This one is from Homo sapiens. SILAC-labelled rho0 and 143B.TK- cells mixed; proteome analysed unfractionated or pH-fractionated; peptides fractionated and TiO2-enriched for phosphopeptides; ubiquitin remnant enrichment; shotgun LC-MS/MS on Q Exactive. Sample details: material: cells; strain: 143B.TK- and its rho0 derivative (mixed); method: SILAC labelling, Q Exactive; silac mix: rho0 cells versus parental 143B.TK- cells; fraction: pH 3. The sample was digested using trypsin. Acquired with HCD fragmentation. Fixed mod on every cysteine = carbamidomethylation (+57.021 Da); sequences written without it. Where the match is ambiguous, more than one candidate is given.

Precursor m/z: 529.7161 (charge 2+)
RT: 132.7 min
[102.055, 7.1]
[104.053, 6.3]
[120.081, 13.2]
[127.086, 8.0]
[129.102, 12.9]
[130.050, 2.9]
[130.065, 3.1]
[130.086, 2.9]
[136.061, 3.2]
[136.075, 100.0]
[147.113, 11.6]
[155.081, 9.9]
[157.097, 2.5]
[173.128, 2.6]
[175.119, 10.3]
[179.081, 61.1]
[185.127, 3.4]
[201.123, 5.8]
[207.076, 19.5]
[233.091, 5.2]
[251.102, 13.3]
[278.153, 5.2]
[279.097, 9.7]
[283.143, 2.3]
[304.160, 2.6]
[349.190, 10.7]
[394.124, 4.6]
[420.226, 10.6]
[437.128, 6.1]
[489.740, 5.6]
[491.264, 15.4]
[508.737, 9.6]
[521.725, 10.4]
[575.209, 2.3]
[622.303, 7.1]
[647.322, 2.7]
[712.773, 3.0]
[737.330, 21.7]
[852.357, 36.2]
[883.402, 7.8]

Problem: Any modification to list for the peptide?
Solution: Yes. What should be reported: carbamylation on the N-terminus.

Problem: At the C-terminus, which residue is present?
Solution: Lysine (K)

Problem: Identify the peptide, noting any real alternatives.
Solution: [Carbamyl]-YDDMAAAMK
Reliability: very high

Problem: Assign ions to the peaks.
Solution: 147.113 is y1 +K, 278.153 is y2 +M, 349.190 is y3 +A, 420.226 is y4 +A, 491.264 is y5 +A, 622.303 is y6 +M, 737.330 is y7 +D, 852.357 is y8 +D, 207.076 is b1 +[Carbamyl]-Y, 437.128 is b3 +DD, 129.102 is y1-H2O, 130.086 is y1-NH3, 179.081 is a1, 104.053 is Imm-M, 136.075 is Imm-Y

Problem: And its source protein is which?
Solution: 14-3-3 protein gamma (YWHAG, P61981), residues 20 to 28 (not unique: other genes encoding it, 1).